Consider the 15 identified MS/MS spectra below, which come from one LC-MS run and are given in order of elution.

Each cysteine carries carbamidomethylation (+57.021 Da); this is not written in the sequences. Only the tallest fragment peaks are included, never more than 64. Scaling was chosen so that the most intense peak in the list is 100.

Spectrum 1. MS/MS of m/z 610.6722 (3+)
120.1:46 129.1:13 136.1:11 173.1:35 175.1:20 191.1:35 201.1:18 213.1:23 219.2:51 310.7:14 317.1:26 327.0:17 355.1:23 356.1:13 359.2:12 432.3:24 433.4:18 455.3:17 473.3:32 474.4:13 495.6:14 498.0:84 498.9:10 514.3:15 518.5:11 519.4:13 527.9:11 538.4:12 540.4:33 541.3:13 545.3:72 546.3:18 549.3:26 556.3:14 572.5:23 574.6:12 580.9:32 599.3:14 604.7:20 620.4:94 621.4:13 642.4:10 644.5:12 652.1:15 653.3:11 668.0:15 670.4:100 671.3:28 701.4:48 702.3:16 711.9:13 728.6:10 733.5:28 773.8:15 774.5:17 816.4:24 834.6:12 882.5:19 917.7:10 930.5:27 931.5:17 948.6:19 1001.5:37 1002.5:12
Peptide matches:
#1 RQAVTNPDNTIFAVKR (prob. 99%)
Peak labels: immonium F at 120.1, a1 at 129.1, y1 at 175.1, y5^2+ at 310.7, b4 at 455.3, y4 at 473.3, y4 isotope at 474.4, b10-H2O^2+ at 540.4, b10^2+ at 549.3, b5 at 556.3, y10^2+ at 580.9, prec-H2O^3+ at 604.7, y5 at 620.4, y5 isotope at 621.4, a6 at 642.4, b6 at 670.4, b6 isotope at 671.3, y6 at 733.5, y7 at 834.6, b8 at 882.5, y8 at 948.6

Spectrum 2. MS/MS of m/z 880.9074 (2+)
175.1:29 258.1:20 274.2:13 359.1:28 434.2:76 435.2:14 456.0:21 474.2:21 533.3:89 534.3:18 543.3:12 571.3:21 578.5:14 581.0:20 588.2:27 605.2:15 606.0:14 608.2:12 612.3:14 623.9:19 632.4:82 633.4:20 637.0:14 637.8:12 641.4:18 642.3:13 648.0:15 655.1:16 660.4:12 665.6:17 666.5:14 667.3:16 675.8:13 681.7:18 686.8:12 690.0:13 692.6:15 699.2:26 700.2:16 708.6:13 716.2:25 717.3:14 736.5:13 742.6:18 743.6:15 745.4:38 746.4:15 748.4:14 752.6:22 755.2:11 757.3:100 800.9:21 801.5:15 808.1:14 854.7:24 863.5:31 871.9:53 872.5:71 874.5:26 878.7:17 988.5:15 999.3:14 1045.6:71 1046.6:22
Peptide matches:
#1 CPTDNQGNEIVVCVR (prob. 99%)
Peak labels: y1 at 175.1, b2 at 258.1, y2 at 274.2, b3 at 359.1, y3 at 434.2, y3 isotope at 435.2, b4 at 474.2, y4 at 533.3, y4 isotope at 534.3, b5 at 588.2, y5 at 632.4, y5 isotope at 633.4, b6-NH3 at 699.2, b6 at 716.2, b6 isotope at 717.3, y6 at 745.4, y6 isotope at 746.4, y13^2+ at 752.6, y14^2+ at 800.9, prec-H2O^2+ at 871.9, y7 at 874.5, y8 at 988.5, y9 at 1045.6, y9 isotope at 1046.6

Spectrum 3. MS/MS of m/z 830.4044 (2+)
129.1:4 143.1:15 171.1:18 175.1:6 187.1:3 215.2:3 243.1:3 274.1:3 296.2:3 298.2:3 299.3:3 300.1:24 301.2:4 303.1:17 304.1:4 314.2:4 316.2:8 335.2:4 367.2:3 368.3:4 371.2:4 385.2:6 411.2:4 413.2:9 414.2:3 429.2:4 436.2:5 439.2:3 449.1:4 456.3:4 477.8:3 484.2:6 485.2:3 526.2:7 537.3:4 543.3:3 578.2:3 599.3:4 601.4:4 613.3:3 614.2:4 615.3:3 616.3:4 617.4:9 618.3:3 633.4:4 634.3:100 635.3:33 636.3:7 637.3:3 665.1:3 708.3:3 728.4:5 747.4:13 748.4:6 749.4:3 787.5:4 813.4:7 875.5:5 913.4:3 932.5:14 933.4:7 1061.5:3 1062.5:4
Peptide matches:
#1 AVELADEGQIPTTCR (prob. 99%)
Peak labels: a2 at 143.1, b2 at 171.1, y1 at 175.1, b3 at 300.1, y2 at 335.2, a4 at 385.2, b4 at 413.2, b4 isotope at 414.2, y3 at 436.2, a5 at 456.3, b5 at 484.2, y4 at 537.3, b6 at 599.3, y5-H2O at 616.3, y5-NH3 at 617.4, y5-NH3 isotope at 618.3, y5 at 634.3, y5 isotope at 635.3, b7 at 728.4, y6 at 747.4, y6 isotope at 748.4, y7 at 875.5, b9 at 913.4, y8 at 932.5, y8 isotope at 933.4, y9 at 1061.5

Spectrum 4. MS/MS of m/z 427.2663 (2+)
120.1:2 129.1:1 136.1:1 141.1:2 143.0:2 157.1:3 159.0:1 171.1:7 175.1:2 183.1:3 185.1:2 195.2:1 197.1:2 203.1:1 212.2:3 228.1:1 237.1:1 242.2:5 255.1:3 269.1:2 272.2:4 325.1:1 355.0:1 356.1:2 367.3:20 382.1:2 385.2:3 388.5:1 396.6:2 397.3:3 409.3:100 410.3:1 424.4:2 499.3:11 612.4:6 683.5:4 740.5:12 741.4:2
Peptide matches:
#1 LGALNLPR (prob. 99%)
Peak labels: y1-H2O at 157.1, b2 at 171.1, y1 at 175.1, b3 at 242.2, y2-NH3 at 255.1, y2 at 272.2, y3-H2O at 367.3, y3 at 385.2, y4 at 499.3, y5 at 612.4, y6 at 683.5, y7 at 740.5, y7 isotope at 741.4

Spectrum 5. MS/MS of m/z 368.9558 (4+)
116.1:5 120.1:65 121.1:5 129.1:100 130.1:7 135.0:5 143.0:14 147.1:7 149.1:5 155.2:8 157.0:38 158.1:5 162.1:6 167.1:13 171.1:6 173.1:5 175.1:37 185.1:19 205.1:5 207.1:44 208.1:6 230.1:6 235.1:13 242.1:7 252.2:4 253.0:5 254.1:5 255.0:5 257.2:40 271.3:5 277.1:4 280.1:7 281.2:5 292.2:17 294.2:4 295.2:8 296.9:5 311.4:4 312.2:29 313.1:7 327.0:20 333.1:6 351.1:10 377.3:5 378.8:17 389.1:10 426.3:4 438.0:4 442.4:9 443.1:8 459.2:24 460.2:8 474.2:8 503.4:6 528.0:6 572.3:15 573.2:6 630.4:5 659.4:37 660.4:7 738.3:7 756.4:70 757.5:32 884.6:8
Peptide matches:
#1 SPSFGIKPSLFHR (prob. 99%)
Peak labels: immonium F at 120.1, a2 at 157.0, b2-H2O at 167.1, y1 at 175.1, b2 at 185.1, y3^2+ at 230.1, y2 at 312.2, y6^2+ at 378.8, b9-H2O^2+ at 442.4, y3 at 459.2, y3 isotope at 460.2, y9^2+ at 528.0, y4 at 572.3, y4 isotope at 573.2, y5 at 659.4, y5 isotope at 660.4, y6-H2O at 738.3, y6 at 756.4, y6 isotope at 757.5, y7 at 884.6

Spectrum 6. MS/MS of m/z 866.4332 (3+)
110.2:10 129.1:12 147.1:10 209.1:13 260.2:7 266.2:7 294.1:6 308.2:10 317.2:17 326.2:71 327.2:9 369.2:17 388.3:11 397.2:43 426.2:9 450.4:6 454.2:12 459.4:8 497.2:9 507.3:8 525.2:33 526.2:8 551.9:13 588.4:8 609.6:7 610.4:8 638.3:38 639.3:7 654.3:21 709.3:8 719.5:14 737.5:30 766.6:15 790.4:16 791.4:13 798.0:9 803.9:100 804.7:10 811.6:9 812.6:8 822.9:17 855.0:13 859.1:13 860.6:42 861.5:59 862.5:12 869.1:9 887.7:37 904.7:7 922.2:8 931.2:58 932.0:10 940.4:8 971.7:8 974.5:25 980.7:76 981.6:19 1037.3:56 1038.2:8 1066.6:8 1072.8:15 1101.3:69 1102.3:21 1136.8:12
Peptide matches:
#1 MGHAGAIVSGGQGGAEDKIAAMEAAGIK (prob. 99%)
Peak labels: immonium H at 110.2, y1-H2O at 129.1, y1 at 147.1, y2 at 260.2, b3-H2O at 308.2, y3 at 317.2, b3 at 326.2, b8^2+ or a4 at 369.2, y4 at 388.3, b4 at 397.2, a5 at 426.2, b5 at 454.2, y5 at 459.4, a6 at 497.2, b6-H2O at 507.3, b6 at 525.2, b6 isotope at 526.2, y11^2+ at 551.9, y6 at 588.4, y12^2+ at 609.6, b7 at 638.3, b7 isotope at 639.3, y21^3+ at 654.3, y7 at 719.5, b8 or b24^3+ at 737.5, y16^2+ at 766.6, y8 at 790.4, y27^3+ at 822.9, y18^2+ at 859.1, prec-H2O^3+ at 860.6, y9 at 861.5, y9 isotope at 862.5, b19^2+ at 869.1, y19^2+ at 887.7, b20^2+ at 904.7, y20^2+ at 931.2, y21-H2O^2+ at 971.7, y10 at 974.5, y21^2+ at 980.7, y22^2+ at 1037.3, b12 at 1066.6, y23^2+ at 1072.8, y24^2+ at 1101.3, y25^2+ at 1136.8

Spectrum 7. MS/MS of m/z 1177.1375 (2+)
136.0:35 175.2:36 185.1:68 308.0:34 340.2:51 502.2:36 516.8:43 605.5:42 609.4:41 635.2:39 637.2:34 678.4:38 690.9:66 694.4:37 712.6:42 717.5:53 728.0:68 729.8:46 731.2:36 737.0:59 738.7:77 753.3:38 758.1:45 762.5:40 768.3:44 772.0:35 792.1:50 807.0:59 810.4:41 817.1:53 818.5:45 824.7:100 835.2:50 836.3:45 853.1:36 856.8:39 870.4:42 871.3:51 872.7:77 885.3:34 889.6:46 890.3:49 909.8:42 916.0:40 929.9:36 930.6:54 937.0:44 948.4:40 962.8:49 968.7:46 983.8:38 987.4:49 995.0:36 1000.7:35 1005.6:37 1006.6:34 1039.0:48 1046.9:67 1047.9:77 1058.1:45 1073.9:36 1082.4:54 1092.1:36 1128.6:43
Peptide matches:
#1 IVGSYADELGKPSKTETFVAIK (prob. 90%)
Peak labels: immonium Y at 136.0, a2 at 185.1, b5-H2O at 502.2, y6 at 678.4, y15^2+ at 824.7, b8 at 835.2, b9 at 948.4, b10 at 1005.6

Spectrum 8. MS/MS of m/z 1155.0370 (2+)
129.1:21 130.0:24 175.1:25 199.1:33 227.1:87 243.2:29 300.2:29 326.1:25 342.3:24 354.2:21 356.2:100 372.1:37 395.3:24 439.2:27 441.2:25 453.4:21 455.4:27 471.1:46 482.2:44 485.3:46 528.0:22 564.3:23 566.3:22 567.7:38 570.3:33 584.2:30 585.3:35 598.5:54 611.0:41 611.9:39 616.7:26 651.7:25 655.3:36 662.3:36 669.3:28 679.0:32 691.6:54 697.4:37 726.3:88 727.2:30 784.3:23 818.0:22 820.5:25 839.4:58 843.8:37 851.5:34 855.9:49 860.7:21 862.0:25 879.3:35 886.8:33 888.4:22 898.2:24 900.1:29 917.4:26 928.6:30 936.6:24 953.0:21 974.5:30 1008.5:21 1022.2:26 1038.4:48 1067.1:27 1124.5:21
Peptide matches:
#1 LIELEVADATTDAQIDEM[Oxidation]CR (prob. 99%)
Peak labels: y1 at 175.1, a2 at 199.1, b2 at 227.1, b3 at 356.2, y3 at 482.2, b5 at 598.5, a6 or y11-H2O^2+ at 669.3, b6 at 697.4, y5 at 726.3, y5 isotope at 727.2, y6 at 839.4, b9-H2O at 936.6, y8 at 1038.4

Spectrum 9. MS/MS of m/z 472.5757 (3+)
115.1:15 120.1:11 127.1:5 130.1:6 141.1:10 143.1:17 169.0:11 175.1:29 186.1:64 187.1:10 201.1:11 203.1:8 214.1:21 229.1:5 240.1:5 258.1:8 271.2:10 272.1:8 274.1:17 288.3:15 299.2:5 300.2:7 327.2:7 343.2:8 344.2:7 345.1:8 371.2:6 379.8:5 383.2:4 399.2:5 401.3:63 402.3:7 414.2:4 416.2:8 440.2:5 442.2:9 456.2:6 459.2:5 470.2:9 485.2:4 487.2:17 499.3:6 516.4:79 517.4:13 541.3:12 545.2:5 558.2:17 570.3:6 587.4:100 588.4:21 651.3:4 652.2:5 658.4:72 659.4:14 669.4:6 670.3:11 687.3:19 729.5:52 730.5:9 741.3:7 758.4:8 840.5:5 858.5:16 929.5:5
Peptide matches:
#1 NVSDAAEAAADILR (prob. 99%)
Peak labels: y1 at 175.1, a2 at 186.1, y3^2+ at 201.1, b2 at 214.1, y2-NH3 at 271.2, y2 at 288.3, b8^2+ at 379.8, b4-NH3 at 399.2, y3 at 401.3, y3 isotope at 402.3, b4 at 416.2, a5 at 459.2, b5-NH3 at 470.2, b5 at 487.2, y4 at 516.4, y4 isotope at 517.4, b6-NH3 at 541.3, b6 at 558.2, y5-NH3 at 570.3, y5 at 587.4, y5 isotope at 588.4, y13^2+ at 651.3, y6 at 658.4, y6 isotope at 659.4, b7-H2O at 669.4, b7-NH3 at 670.3, b7 at 687.3, y7 at 729.5, y7 isotope at 730.5, b8 at 758.4, y8-H2O at 840.5, y8 at 858.5, y9 at 929.5

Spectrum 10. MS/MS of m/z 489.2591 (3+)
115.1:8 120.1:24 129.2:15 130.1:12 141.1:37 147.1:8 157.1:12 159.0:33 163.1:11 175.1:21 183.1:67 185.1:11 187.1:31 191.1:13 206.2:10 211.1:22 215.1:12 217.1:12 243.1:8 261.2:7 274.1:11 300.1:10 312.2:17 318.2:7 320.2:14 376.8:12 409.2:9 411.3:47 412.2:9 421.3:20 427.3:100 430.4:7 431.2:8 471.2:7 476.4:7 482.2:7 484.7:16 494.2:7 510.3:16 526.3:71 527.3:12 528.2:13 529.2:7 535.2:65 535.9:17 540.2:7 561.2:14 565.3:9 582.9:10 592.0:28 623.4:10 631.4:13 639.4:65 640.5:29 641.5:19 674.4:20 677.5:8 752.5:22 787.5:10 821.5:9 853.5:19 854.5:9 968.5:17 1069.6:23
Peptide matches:
#1 ADPLTDTLLDHVR (prob. 99%)
Peak labels: y1-H2O at 157.1, a2 at 159.0, y1 at 175.1, b2 at 187.1, y3^2+ at 206.2, y2 at 274.1, y5^2+ at 320.2, y6^2+ at 376.8, y3 at 411.3, y3 isotope at 412.2, y7^2+ at 427.3, y8^2+ at 484.7, y4 at 526.3, y4 isotope at 527.3, b10^2+ at 528.2, y9^2+ at 535.2, y10-H2O^2+ at 582.9, y10^2+ at 592.0, y11-H2O^2+ at 631.4, y5 at 639.4, y6 at 752.5, y7 at 853.5, y7 isotope at 854.5, y8 at 968.5, y9 at 1069.6

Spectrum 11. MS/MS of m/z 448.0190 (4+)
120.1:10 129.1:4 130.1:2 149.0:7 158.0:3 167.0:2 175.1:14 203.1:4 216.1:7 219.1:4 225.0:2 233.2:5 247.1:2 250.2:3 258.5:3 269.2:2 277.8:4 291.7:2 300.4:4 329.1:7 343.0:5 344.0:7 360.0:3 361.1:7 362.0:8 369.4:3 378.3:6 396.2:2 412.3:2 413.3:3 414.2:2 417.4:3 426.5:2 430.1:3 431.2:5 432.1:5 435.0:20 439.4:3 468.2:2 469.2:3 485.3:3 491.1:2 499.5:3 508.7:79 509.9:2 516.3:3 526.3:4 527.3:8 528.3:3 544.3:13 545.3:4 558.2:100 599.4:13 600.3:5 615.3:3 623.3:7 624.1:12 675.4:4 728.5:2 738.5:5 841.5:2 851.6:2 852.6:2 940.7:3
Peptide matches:
#1 SKTNLMVFIRPTILR (prob. 99%)
Peak labels: immonium F at 120.1, y1 at 175.1, b2 at 216.1, b4 at 431.2, y7^2+ at 435.0, y4-NH3 at 485.3, y8^2+ or b9-H2O^2+ at 508.7, b5-H2O at 526.3, b5-NH3 at 527.3, b5-NH3 isotope at 528.3, b5 at 544.3, b5 isotope at 545.3, y9^2+ at 558.2, y5 at 599.4, y5 isotope at 600.3, y10^2+ at 623.3, b6 at 675.4, y6-NH3 at 738.5

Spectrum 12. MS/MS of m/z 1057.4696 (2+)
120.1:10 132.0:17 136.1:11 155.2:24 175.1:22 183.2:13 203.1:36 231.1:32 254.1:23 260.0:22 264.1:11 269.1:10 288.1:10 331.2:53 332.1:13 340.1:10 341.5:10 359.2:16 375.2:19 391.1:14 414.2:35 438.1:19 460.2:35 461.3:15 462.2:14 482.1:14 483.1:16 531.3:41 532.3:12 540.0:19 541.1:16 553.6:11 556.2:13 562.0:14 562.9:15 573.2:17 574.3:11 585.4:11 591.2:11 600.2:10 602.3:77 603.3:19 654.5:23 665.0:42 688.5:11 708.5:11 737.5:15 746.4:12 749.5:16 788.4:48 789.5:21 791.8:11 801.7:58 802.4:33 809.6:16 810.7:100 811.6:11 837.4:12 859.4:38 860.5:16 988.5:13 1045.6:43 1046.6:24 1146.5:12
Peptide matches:
#1 VMAGMDTDFTGEAWAAEGVR (prob. 99%)
Peak labels: immonium F at 120.1, y1 at 175.1, a2 at 203.1, b2 at 231.1, y3 at 331.2, b4 at 359.2, y4 at 460.2, y5 at 531.3, y5 isotope at 532.3, y6 at 602.3, y6 isotope at 603.3, y7 at 788.4, y7 isotope at 789.5, y8 at 859.4, y8 isotope at 860.5, y9 at 988.5, y10 at 1045.6, y10 isotope at 1046.6, y11 at 1146.5

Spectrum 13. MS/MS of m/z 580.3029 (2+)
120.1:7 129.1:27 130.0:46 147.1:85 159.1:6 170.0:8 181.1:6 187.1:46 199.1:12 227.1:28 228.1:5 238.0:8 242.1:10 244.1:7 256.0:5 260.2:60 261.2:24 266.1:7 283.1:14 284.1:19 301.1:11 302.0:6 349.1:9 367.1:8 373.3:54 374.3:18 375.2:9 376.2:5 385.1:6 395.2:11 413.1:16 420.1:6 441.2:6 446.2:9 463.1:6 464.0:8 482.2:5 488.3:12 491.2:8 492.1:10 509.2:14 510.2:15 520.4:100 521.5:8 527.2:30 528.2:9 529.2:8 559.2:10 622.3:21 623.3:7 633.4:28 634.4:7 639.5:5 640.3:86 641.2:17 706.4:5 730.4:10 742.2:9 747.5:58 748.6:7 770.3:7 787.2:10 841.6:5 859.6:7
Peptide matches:
#1 [Gln->pyro-Glu]-QDGENLFLLK (prob. 99%)
Peak labels: immonium F at 120.1, y1-H2O at 129.1, y1-NH3 at 130.0, y1 at 147.1, a2 at 199.1, b2 at 227.1, y2-H2O at 242.1, a3 at 256.0, y2 at 260.2, b3-H2O at 266.1, b3 at 284.1, y3 at 373.3, y3 isotope at 374.3, a4 at 385.1, b4 at 413.1, b5-H2O at 509.2, b5-NH3 at 510.2, y4 at 520.4, y4 isotope at 521.5, b5 at 527.2, b5 isotope at 528.2, b6-H2O at 622.3, y5 at 633.4, y5 isotope at 634.4, b6 at 640.3, b6 isotope at 641.2, y6-NH3 at 730.4, y6 at 747.5, y6 isotope at 748.6, b7-NH3 at 770.3, b7 at 787.2, y7-NH3 at 859.6

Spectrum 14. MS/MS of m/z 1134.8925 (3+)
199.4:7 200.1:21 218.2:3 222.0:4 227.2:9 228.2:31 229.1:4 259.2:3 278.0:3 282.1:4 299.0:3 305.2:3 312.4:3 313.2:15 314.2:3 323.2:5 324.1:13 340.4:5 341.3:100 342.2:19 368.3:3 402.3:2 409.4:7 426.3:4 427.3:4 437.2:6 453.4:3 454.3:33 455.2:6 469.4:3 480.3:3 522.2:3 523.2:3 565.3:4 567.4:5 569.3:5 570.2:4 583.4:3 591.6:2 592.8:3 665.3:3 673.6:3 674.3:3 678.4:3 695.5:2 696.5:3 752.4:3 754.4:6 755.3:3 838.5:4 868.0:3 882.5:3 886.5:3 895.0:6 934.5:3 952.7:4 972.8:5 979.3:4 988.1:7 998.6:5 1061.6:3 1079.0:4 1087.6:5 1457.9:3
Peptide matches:
#1 NLLILQGFSQDGAAWNGGTIYNAEDGKTYSAK (prob. 99%)
Peak labels: a2 or y2-H2O at 200.1, y2 at 218.2, b2 at 228.2, y3 at 305.2, a3 at 313.2, b3-H2O at 323.2, b3-NH3 at 324.1, b3 at 341.3, b4 at 454.3, b4 isotope at 455.2, b5 at 567.4, y5 at 569.3, b6-NH3 at 678.4, b6 at 695.5, b7 at 752.4, y7 at 754.4, y7 isotope at 755.3, b8-NH3 at 882.5, y17^2+ at 895.0, y18^2+ at 988.1, y9 at 998.6, y21^2+ at 1087.6

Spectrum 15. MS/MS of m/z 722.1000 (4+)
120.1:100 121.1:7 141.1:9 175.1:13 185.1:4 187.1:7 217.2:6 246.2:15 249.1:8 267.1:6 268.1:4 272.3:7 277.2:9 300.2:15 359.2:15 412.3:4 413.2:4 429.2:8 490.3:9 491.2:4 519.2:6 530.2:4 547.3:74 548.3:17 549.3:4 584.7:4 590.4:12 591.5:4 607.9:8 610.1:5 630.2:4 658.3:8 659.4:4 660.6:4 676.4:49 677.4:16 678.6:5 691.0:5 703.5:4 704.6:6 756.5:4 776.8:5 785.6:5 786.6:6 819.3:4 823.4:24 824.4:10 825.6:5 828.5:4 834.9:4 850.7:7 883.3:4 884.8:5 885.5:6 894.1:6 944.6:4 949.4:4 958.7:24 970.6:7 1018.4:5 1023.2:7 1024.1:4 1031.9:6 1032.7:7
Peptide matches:
#1 LWELDRNKDGEITESEFFEGMLAR (prob. 99%)
Peak labels: immonium F at 120.1, y1 at 175.1, y2 at 246.2, b2 at 300.2, y3 at 359.2, b3 at 429.2, y4 at 490.3, y4 isotope at 491.2, y5-NH3 at 530.2, y5 at 547.3, y5 isotope at 548.3, y6 at 676.4, y6 isotope at 677.4, y7 at 823.4, y7 isotope at 824.4, b15^2+ at 894.1, b16^2+ at 958.7, y8 at 970.6

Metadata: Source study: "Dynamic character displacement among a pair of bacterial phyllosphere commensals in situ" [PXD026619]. The study's record names Rhizobium sp. Leaf68 and Sphingomonas sp. Leaf257. Proteolytic enzyme: trypsin. Spectra from Orbitrap Fusion, fragmentation method HCD. Fragment tolerance: 0.5 m/z.